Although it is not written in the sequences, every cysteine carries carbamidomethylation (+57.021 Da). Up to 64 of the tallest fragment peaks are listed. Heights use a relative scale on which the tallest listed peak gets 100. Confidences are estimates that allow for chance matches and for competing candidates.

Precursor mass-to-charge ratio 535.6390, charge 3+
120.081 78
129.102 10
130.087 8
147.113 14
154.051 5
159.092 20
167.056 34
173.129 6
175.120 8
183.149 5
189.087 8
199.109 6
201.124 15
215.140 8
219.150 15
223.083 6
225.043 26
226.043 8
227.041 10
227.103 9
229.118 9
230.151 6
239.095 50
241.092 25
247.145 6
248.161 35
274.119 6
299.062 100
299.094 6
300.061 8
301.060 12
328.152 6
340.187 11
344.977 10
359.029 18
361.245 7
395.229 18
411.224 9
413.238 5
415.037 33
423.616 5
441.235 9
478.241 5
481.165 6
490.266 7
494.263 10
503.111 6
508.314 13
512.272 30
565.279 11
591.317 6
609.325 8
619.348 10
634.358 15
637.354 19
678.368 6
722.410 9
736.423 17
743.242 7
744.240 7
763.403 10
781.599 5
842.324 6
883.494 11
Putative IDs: {"TPEIAPIFVEIFTK": "99%"}
Modified residues: none | Molecular formula: C78H121N15O21 | Precursor error: +5.6 ppm | Matched intensity: 38% | Bond coverage: 12 of 13 | Precursor neutral mass: 1603.895 Da | Residues the ladder does not order: T1-P2
Explained peaks:
120.081 78 imm(F)
129.102 10 y1-H2O
130.087 8 y1-NH3
147.113 14 y1
154.051 5 unknown
159.092 20 unknown
167.056 34 unknown
173.129 6 unknown
175.120 8 unknown
183.149 5 unknown
189.087 8 unknown
199.109 6 b2
201.124 15 unknown
215.140 8 unknown
219.150 15 unknown
223.083 6 unknown
225.043 26 unknown
226.043 8 unknown
227.041 10 unknown
227.103 9 unknown
229.118 9 unknown
230.151 6 y2-H2O
239.095 50 unknown
241.092 25 unknown
247.145 6 unknown
248.161 35 y2
274.119 6 unknown
299.062 100 unknown
299.094 6 unknown
300.061 8 unknown
301.060 12 unknown
328.152 6 b3
340.187 11 PEI internal
344.977 10 unknown
359.029 18 unknown
361.245 7 unknown
395.229 18 y3
411.224 9 PEIA internal
413.238 5 a4
415.037 33 unknown
423.616 5 unknown
441.235 9 b4
478.241 5 unknown
481.165 6 unknown
490.266 7 unknown
494.263 10 b5-H2O
503.111 6 unknown
508.314 13 y4
512.272 30 b5
565.279 11 unknown
591.317 6 b6-H2O
609.325 8 b6
619.348 10 y5-H2O
634.358 15 unknown
637.354 19 y5
678.368 6 unknown
722.410 9 b7
736.423 17 y6
743.242 7 unknown
744.240 7 unknown
763.403 10 unknown
781.599 5 unknown
842.324 6 unknown
883.494 11 y7

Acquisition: The runs appear to be proteomic (1 µg total) injections of what may be sand samples, possibly extracted with acetic acid. They fall into two groups (e1 and e2) with three runs each. The digestion used trypsin. The fragments were produced by HCD.